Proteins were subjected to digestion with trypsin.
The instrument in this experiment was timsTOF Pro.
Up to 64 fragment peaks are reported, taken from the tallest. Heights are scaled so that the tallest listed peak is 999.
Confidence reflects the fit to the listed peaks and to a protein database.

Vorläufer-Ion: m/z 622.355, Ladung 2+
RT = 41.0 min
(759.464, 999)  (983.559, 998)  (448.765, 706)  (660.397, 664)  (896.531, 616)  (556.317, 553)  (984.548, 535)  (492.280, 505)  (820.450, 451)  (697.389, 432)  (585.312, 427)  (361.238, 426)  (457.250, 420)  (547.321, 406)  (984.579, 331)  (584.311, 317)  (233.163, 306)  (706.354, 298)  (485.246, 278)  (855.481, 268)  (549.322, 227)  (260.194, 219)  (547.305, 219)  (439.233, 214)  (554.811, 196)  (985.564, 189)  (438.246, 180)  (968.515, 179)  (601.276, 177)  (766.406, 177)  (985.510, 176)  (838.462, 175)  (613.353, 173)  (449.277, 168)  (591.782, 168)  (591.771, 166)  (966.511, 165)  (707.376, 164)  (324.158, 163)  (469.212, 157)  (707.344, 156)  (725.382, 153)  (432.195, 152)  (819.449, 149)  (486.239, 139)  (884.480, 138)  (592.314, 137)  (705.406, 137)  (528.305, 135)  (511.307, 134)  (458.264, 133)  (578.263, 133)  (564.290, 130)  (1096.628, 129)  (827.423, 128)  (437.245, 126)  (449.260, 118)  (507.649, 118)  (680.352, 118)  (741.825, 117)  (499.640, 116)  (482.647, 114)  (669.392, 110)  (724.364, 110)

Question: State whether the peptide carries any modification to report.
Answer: No, there is none to report.

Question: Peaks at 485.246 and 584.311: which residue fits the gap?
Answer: The residue mass of valine (V) is 99.068, which matches the gap of 99.065.

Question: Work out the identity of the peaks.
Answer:
260.194,y2
361.238,y3
547.321,y4
660.397,y5
759.464,y6
896.531,y7
448.765,y7(2+)
983.559,y8
492.280,y8(2+)
1096.628,y9
485.246,b4
584.311,b5
697.389,b6
966.511,b8-H2O
233.163,a2
457.250,a4
556.317,a5
613.353,p-H2O(2+)
437.245,int ISHV

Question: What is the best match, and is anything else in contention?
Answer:
  FISHVIWTLK - high, 99%

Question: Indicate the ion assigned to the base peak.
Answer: The peak at m/z 759.464 comes from y6, that is, the last 6 residues (VIWTLK), charge 1+.